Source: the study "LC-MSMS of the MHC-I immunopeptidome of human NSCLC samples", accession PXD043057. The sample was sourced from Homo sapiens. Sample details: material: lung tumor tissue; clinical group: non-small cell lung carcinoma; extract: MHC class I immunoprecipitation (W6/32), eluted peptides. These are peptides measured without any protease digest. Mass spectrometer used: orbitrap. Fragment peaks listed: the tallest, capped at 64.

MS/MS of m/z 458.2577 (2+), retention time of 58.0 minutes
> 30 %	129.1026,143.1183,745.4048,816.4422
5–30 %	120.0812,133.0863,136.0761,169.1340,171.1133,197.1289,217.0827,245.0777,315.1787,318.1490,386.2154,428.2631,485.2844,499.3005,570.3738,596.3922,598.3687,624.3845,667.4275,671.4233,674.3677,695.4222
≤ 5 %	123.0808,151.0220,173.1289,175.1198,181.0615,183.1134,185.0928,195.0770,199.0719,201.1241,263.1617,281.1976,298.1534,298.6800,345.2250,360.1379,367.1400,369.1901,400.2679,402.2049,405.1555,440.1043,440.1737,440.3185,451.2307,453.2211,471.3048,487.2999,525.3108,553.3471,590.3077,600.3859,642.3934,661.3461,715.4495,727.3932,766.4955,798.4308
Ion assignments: a2 at 143.1183, int PV-CO at 169.1340, b2 at 171.1133, int PV at 197.1289, int ASR at 315.1787, y3 at 318.1490, int AASR at 386.2154, int ASRL at 428.2631, b5 at 485.2844, a6 at 570.3738, b6 at 598.3687, a7 at 667.4275, y6 at 674.3677, b7 at 695.4222, y7-H2O at 727.3932, y7 at 745.4048, y8-H2O at 798.4308, y8 at 816.4422
Best match: VAASRLPVC
Conf.: 99%
Precursor error: +0.1 ppm
Cleavages seen: 6 of 8
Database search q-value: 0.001
Precursor neutral mass: 914.501 Da
Order taken from the database: S4-R5, V8-C9